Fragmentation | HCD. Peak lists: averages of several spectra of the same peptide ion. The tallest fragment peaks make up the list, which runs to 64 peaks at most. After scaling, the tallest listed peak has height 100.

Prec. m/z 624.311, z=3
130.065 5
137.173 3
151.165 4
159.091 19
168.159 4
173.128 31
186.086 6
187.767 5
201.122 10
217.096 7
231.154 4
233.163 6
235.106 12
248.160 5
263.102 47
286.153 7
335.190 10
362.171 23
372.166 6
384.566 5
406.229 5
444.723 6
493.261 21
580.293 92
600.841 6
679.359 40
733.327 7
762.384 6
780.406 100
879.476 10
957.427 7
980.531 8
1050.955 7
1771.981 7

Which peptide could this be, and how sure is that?
  FDVWGQGTTVTVSSASTK - 99%

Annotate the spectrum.
y(2) (248.160); y(3) (335.190); y(4) (406.229); y(5) (493.261); y(6) (580.293); y(7) (679.359); y(8) (780.406); y(9) (879.476); y(10) (980.531); b(2) (263.102); b(3) (362.171); b(6) (733.327); y(3)-H2O++ (159.091); a(2) (235.106); internal-TV-CO (173.128); internal-GQ (186.086); internal-TV (201.122); internal-VW (286.153); internal-WGQ (372.166)

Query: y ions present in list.
y2, y3, y4, y5, y6, y7, y8, y9 and y10.

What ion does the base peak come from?
The m/z 780.406 peak is y(8), meaning the last 8 residues (TVSSASTK), charge 1+.